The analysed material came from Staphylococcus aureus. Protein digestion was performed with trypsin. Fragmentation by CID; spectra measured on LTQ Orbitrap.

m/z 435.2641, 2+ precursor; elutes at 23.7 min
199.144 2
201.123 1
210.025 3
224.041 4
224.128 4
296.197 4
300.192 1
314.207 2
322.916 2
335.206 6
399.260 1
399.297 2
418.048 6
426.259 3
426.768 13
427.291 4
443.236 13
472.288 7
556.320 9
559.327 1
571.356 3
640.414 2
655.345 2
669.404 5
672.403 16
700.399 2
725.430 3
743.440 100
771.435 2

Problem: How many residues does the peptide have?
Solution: Number of residues: 8.

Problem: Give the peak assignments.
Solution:
443.236,y4
556.320,y5
669.404,y6
335.206,y6(2+)
201.123,b2
314.207,b3
427.291,b4
640.414,b6
296.197,b3-H2O
399.297,a4
426.259,p-H2O(2+)

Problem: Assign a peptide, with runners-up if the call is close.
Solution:
1. LSIIGRPN	near certain

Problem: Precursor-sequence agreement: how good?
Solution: The computed m/z is 435.2638; the error is therefore +0.7 ppm.